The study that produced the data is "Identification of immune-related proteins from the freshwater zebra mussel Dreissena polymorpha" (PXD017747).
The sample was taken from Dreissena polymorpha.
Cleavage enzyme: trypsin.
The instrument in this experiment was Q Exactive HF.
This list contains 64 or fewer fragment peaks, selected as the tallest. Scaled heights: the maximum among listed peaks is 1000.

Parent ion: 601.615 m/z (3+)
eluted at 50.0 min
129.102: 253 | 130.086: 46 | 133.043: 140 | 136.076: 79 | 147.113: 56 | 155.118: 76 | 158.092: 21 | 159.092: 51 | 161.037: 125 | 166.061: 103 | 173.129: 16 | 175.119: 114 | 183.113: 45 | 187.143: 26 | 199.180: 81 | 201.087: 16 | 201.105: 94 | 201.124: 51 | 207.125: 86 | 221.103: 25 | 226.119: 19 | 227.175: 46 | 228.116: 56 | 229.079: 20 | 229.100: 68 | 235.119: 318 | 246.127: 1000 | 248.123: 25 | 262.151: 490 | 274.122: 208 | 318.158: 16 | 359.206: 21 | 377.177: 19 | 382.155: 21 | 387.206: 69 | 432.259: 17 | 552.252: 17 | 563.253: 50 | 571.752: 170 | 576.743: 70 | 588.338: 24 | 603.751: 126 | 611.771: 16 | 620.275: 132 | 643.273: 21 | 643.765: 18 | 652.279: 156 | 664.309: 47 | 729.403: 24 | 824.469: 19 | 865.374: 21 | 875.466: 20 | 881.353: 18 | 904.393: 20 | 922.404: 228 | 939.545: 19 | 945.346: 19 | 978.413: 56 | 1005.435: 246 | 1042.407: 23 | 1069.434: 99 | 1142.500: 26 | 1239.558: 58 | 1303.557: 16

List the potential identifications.
- C(cam)IILPHM(ox)GSNTWDSR (confidence 0.99)

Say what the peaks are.
175.12,y1+
262.15,y2+
377.18,y3+
563.25,y4+
664.31,y5+
865.37,y7+
922.40,y8+
1069.43,y9+
603.75,y10++
1303.56,y11+
652.28,y11++
274.12,b2+
387.21,b3+
158.09,y1-NH3+
904.39,y8-H2O+
1005.44,y9-CH4SO+
1142.50,y10-CH4SO+
571.75,y10-CH4SO++
620.28,y11-CH4SO++
643.27,y11-H2O++
643.77,y11-NH3++
133.04,a1+
246.13,a2+
359.21,a3+
199.18,int. II-CO
207.13,int. PH-CO
227.18,int. II
235.12,int. PH
382.16,int. PHM(ox)
159.09,W immonium

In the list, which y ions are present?
y1, y2, y3, y4, y5, y7, y8, y9, y10 and y11.

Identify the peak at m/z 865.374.
m/z 865.374 is assigned as y7+, that is, the last 7 residues (SNTWDSR), charge 1+.